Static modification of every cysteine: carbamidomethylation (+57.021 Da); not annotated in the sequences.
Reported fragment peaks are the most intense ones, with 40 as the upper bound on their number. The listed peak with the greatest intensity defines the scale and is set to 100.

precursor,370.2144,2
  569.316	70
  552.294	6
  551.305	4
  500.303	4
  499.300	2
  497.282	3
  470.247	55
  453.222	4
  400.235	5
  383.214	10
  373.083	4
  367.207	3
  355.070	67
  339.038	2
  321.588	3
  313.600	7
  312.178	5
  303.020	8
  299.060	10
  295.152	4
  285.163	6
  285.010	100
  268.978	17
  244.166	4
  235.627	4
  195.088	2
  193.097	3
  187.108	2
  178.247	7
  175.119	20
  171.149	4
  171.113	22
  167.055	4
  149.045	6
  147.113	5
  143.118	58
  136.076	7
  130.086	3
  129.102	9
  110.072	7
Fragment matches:
  175.12 y1 +R
  312.18 y2 +H
  383.21 y3 +A
  470.25 y4 +S
  235.63 y4++
  569.32 y5 +V
  285.16 y5++
  171.11 b2 +AV
  295.15 y2-NH3
  453.22 y4-NH3
  551.31 y5-H2O
  552.29 y5-NH3
  143.12 a2
  187.11 internal-VS
  110.07 imm H
Suggested sequence: AVVSAHR 0.99
PTMs: none; Chemical formula: C31H54N12O9; Calculated mass: 738.4137 Da; Share of listed intensity explained: 49%; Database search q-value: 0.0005

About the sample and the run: The sample comes from Moorella thermoacetica ATCC 39073. Experimental condition: strain: ATCC 39073. Cleaved with trypsin. Peptides were fragmented with HCD and the spectra were recorded on Orbitrap Fusion Lumos.